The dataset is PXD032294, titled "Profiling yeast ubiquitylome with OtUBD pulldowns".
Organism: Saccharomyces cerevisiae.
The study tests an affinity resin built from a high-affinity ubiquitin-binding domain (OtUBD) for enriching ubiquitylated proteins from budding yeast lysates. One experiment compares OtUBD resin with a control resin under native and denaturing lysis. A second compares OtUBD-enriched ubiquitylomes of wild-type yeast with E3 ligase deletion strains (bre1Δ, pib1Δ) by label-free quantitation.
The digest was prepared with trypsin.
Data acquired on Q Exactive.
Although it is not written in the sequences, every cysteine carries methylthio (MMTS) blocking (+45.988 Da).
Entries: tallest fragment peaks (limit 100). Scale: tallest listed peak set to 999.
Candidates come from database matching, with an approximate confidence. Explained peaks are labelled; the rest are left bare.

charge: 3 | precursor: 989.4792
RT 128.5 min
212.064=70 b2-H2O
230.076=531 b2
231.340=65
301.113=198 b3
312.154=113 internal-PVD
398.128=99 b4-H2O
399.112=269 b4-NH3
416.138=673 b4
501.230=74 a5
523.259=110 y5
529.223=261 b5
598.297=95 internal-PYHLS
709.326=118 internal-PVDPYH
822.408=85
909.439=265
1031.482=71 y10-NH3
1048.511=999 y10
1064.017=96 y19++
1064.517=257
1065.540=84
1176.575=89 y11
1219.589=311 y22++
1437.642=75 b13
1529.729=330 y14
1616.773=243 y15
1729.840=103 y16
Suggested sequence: DNADLPVDPYHLSPQQQPSNNLFGSGR, probability 0.90
Modified residues: none; Chemical formula: C128H192N38O44; Cleavages seen: 11 of 26; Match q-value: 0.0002; Protein match: Chitin synthase 2 (CHS2, P14180); Position in protein: 121-147; Stretches of unproven order: D1-N2, P6-D8, P9-H11, P14-Q16, P18-L22, F23-R27